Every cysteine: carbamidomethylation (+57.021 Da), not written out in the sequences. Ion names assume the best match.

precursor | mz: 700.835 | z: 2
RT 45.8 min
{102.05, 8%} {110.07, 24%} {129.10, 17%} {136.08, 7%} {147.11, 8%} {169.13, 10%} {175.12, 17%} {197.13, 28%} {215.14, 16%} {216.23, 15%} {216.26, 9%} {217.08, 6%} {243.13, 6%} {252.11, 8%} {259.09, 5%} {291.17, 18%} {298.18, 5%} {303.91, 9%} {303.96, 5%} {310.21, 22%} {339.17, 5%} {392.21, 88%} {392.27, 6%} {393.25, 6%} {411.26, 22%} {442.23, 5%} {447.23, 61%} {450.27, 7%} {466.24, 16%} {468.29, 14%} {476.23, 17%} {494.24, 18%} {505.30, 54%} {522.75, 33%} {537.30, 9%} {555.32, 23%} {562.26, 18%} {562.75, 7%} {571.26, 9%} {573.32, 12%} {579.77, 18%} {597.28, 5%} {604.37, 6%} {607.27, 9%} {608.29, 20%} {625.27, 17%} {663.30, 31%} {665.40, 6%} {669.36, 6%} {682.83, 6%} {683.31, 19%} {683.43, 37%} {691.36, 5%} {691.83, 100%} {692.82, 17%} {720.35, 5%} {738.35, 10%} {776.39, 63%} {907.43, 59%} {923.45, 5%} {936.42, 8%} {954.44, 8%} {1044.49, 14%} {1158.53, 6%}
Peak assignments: 102.05 (a1), 110.07 (Imm-H), 175.12 (y1), 215.14 (a2), 217.08 (internal TD), 243.13 (b2), 252.11 (internal NH), 339.17 (b3-H2O), 447.23 (y4), 466.24 (a4), 476.23 (b4-H2O), 494.24 (b4), 522.75 (y9(2+)), 562.26 (y5), 571.26 (y10-NH3(2+)), 579.77 (y10(2+)), 597.28 (a5), 607.27 (b5-H2O), 625.27 (b5), 663.30 (y6), 691.83 (p-H2O(2+)), 720.35 (b6-H2O), 738.35 (b6), 776.39 (y7), 907.43 (y8), 954.44 (b8), 1044.49 (y9), 1158.53 (y10)
Sequence: ELNHMLTDTGNR (confident, 99%)
PTMs: none | Bonds covered: 8 of 11 | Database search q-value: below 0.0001 | From protein: Protein S100-A16 (S100a16, Q9D708) | Neutral mass: 1399.655 Da | Residues the ladder does not order: E1-L2, T9-N11

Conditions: Sample from Mus musculus. Experimental condition: genotype: wild type; health: healthy. Enzymatic digestion was performed using trypsin. MS instrument: Q Exactive HF-X | fragmentation: HCD.